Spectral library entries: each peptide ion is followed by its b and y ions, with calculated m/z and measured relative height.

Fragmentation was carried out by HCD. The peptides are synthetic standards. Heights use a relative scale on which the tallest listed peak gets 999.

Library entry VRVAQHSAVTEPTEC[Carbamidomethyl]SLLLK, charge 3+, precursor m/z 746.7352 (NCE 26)
147.113 75 y1
187.144 16 y3²⁺
260.197 69 y2
346.204 79 b6²⁺
373.281 23 y3
389.720 249 b7²⁺
425.238 557 b8²⁺
474.772 726 b9²⁺
525.296 239 b10²⁺
530.789 458 y9²⁺
554.341 67 b5
589.817 999 b11²⁺
638.344 50 b12²⁺
691.400 68 b6
733.428 91 y6
753.389 55 b14²⁺
849.469 58 b8
862.470 64 y7
876.920 21 b16²⁺
933.462 58 b17²⁺
963.518 79 y8
990.004 86 b18²⁺
1060.571 926 y9
1178.628 170 b11
1189.613 132 y10
1290.661 299 y11
1389.729 73 y12
1460.766 25 y13

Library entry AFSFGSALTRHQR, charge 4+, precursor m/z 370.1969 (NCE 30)
175.119 248 y1
219.113 95 b2
303.178 41 y2
306.145 32 b3
349.196 260 y5²⁺
405.738 329 y6²⁺
440.236 125 y3
441.257 258 y7²⁺
484.773 180 y8²⁺
513.284 999 y9²⁺
586.818 216 y10²⁺
630.334 155 y11²⁺

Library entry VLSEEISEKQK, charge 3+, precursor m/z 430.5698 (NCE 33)
147.113 141 y1
213.160 281 b2
275.171 163 y2
310.174 44 y5²⁺
366.716 71 y6²⁺
403.266 236 y3
431.237 152 y7²⁺
495.759 93 y8²⁺
532.309 165 y4
539.275 644 y9²⁺
595.817 185 y10²⁺
619.341 999 y5
732.425 558 y6
861.468 587 y7
990.510 157 y8
1077.542 107 y9

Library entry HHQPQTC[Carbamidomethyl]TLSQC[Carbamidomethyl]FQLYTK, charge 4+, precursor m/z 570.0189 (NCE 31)
147.113 460 y1
248.160 611 y2
275.125 612 b2
314.651 349 b5²⁺
365.175 416 b6²⁺
397.517 170 b10³⁺
403.184 697 b3
411.224 674 y3
445.190 342 b7²⁺
480.236 120 y7²⁺
495.714 834 b8²⁺
524.308 654 y4
544.266 72 y8²⁺
552.256 379 b9²⁺
595.772 419 b10²⁺
628.295 330 b5
652.366 784 y5
659.802 252 b11²⁺
729.343 166 b6
739.817 63 b12²⁺
799.435 999 y6
889.373 180 b7
959.466 835 y7
990.421 131 b8
1070.501 186 y17²⁺
1103.505 205 b9
1174.556 169 y9

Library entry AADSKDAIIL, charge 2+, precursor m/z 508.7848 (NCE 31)
132.102 488 y1
143.081 91 b2
245.186 301 y2
258.108 50 b3
330.153 37 b7²⁺
345.140 54 b4
473.235 54 b5
588.262 165 b6
659.299 564 b7
772.384 999 b8
874.488 61 y8
885.468 183 b9

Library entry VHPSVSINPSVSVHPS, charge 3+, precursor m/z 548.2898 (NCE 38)
106.050 87 y1
203.103 999 y2
237.135 876 b2
334.187 31 b3
340.162 276 y3
405.211 201 y8²⁺
417.727 16 b8²⁺
421.219 83 b4
439.230 52 y4
466.253 89 b9²⁺
520.288 84 b5
526.262 193 y5
607.320 522 b6
625.330 139 y6
712.362 146 y7
720.404 73 b7
809.415 206 y8
834.447 102 b8

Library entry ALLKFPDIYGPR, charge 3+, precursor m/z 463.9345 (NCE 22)
136.589 4 y2²⁺
165.100 7 y3²⁺
175.119 16 y1
185.128 283 b2
246.632 233 y4²⁺
272.172 73 y2
298.213 25 b3
303.174 46 y5²⁺
329.193 527 y3
335.718 4 b6²⁺
393.231 56 b7²⁺
409.214 28 y7²⁺
426.307 29 b4
449.773 18 b8²⁺
482.748 71 y8²⁺
492.257 831 y4
531.305 7 b9²⁺
546.795 180 y9²⁺
559.816 5 b10²⁺
573.376 79 b5
603.338 999 y10²⁺
605.341 105 y5
659.880 69 y11²⁺
670.429 2 b6
720.367 31 y6
785.456 453 b7
817.420 175 y7
898.540 203 b8
964.489 138 y8
1092.584 3 y9

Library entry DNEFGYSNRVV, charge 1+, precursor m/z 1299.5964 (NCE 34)
217.155 10 y2
230.077 82 b2
359.120 208 b3
373.256 88 y3
487.299 81 y4
506.188 47 b4
563.210 127 b5
574.331 61 y5
726.273 64 b6
737.394 44 y6
794.416 79 y7
813.305 27 b7
927.348 7 b8
941.484 399 y8
1070.526 45 y9
1083.449 206 b9
1182.517 63 b10
1184.569 999 y10

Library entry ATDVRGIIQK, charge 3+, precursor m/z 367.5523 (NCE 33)
147.113 999 y1
173.092 345 b2
275.171 298 y2
357.735 58 y6²⁺
388.255 132 y3
407.269 952 y7²⁺
464.782 425 y8²⁺
515.306 330 y9²⁺
558.361 84 y5
600.310 24 b6
713.394 47 b7
714.462 45 y6
813.531 44 y7
928.557 24 y8

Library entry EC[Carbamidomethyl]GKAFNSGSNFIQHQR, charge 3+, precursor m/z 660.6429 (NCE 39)
175.119 720 y1
220.622 116 y3²⁺
290.081 123 b2
303.178 458 y2
440.236 590 y3
475.197 69 b4
546.234 91 b5
568.295 999 y4
587.292 53 y10²⁺
681.379 671 y5
753.366 49 y13²⁺
817.413 54 y14²⁺
828.448 319 y6
942.490 182 y7
1029.522 110 y8
1086.544 185 y9
1173.576 120 y10
1287.619 84 y11

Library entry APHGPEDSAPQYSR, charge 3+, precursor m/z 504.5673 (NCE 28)
169.097 36 b2
175.119 36 y1
262.151 23 y2
306.156 18 b3
325.666 999 y5²⁺
352.654 21 b7²⁺
361.185 35 y6²⁺
396.170 104 b8²⁺
425.214 184 y3
431.688 51 b9²⁺
460.230 13 b5
553.273 159 y4
589.273 25 b6
650.326 768 y5
704.300 36 b7
721.363 22 y6
791.332 127 b8
862.369 219 b9